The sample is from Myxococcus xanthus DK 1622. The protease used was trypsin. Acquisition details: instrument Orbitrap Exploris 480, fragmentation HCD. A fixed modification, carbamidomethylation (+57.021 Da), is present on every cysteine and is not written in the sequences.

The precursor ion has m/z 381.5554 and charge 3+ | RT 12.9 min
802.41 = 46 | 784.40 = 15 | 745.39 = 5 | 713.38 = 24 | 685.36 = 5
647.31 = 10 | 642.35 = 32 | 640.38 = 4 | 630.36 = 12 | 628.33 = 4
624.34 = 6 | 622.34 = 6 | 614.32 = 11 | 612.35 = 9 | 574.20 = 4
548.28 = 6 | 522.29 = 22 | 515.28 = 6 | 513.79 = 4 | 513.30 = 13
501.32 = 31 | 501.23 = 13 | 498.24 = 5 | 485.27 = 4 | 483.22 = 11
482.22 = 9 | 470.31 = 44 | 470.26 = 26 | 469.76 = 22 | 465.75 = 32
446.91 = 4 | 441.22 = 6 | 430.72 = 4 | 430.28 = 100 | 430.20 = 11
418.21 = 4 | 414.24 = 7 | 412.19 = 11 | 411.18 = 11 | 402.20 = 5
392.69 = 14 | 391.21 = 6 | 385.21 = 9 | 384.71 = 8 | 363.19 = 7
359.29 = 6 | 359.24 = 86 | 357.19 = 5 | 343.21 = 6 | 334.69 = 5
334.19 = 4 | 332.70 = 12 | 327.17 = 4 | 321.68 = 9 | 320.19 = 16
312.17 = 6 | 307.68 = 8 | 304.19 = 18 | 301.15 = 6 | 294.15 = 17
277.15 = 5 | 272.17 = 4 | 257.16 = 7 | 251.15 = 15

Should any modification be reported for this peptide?
No, there is none to report.

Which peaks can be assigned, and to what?
b(5)^2 = 257.16, internal-KGD = 301.15, b(6)^2 = 321.68, b(7)^2 = 357.19, y(3) = 359.24, internal-EAAL = 385.21, internal-LKGD = 414.24, internal-KGDE = 430.20, y(4) = 430.28, y(9)^2 = 465.75, y(5) = 501.32, b(5) = 513.30, y(10)^2 = 522.29, y(6)-H2O = 612.35, b(6)-H2O = 624.34, y(6) = 630.36, b(6) = 642.35, b(7) = 713.38, y(7) = 745.39, y(8)-H2O = 784.40, y(8) = 802.41

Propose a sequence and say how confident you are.
* VLKGDEAALAR (0.99)